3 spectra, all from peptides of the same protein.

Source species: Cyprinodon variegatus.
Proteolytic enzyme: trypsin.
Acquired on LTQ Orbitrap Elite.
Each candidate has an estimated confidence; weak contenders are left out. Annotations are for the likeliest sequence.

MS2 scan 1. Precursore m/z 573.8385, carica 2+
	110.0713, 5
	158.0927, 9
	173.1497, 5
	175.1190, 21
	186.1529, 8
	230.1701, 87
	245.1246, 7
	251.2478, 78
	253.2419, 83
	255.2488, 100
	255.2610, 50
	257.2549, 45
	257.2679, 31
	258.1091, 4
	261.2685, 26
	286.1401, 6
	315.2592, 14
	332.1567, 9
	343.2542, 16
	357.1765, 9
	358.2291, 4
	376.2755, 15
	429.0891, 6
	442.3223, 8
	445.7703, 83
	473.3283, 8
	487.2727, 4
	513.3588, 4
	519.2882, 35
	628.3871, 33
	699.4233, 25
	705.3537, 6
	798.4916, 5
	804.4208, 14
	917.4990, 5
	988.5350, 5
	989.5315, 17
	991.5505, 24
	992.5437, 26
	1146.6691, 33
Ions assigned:
m/z 175.1190: y1 +R
m/z 519.2882: y5
m/z 705.3537: y7 +AD
m/z 804.4208: y8 +V
m/z 343.2542: b1 +(tmt)-I
m/z 442.3223: b2 +V
m/z 513.3588: b3 +A
m/z 628.3871: b4 +D
m/z 699.4233: b5 +A
m/z 798.4916: b6 +V
m/z 158.0927: y1-NH3
m/z 245.1246: y2-NH3
m/z 332.1567: y3-NH3
m/z 315.2592: a1
m/z 1146.6691: prec
m/z 258.1091: internal ADA
m/z 286.1401: internal VAD
m/z 357.1765: internal VADA
m/z 230.1701: whole tag
Hits:
1. (tmt)-IVADAVSSR - 99%

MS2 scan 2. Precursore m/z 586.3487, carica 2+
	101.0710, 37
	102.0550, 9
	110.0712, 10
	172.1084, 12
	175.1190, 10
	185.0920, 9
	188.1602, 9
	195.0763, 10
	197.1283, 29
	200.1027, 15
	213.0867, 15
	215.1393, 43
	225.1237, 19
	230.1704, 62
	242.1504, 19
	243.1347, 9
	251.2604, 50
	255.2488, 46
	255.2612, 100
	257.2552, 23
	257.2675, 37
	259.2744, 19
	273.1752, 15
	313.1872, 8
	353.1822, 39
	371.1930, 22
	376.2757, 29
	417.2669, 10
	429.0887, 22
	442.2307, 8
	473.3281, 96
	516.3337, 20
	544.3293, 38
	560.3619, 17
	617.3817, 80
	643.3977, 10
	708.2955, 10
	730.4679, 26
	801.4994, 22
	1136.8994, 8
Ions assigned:
m/z 376.2757: y1 +K(tmt)
m/z 473.3281: y2 +P
m/z 560.3619: y3 +S
m/z 617.3817: y4 +G
m/z 730.4679: y5 +L
m/z 801.4994: y6 +A
m/z 243.1347: b2 +EL
m/z 371.1930: b3 +Q
m/z 442.2307: b4 +A
m/z 225.1237: b2-H2O
m/z 353.1822: b3-H2O
m/z 102.0550: a1
m/z 215.1393: a2
m/z 242.1504: internal ALG
m/z 313.1872: internal LQA
m/z 101.0710: immonium Q
m/z 230.1704: whole tag
Hits:
1. ELQALGSPK(tmt) - 99%

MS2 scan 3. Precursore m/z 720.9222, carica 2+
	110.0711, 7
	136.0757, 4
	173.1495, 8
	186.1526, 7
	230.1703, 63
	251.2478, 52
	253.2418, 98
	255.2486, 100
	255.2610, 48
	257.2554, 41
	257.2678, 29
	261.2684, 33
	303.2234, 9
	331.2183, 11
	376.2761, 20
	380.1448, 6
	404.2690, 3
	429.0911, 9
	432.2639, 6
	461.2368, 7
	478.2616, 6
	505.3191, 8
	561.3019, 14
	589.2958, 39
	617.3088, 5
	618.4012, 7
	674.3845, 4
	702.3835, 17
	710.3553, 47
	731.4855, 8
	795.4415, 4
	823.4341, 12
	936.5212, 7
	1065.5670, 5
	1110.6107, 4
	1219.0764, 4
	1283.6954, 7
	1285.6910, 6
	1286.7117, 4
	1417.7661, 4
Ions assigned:
m/z 376.2761: y1 +K(tmt)
m/z 505.3191: y2 +E
m/z 618.4012: y3 +L
m/z 731.4855: y4 +L
m/z 1110.6107: y7 +TYD
m/z 331.2183: b1 +(tmt)-T
m/z 432.2639: b2 +T
m/z 710.3553: b4 +YD
m/z 823.4341: b5 +L
m/z 936.5212: b6 +L
m/z 1065.5670: b7 +E
m/z 303.2234: a1
m/z 404.2690: a2
m/z 795.4415: a5
m/z 136.0757: immonium Y
m/z 230.1703: whole tag
Hits:
1. (tmt)-TTYDLLEK(tmt) - 99%

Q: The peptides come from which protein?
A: Isochorismatase domain containing 2 (A0A3Q2FC95).

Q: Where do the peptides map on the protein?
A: ELQALGSPK (73-81), TTYDLLEK (97-104), IVADAVSSR (110-118).

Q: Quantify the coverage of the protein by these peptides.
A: The sequence coverage is 26 of 179 residues, equal to 15%.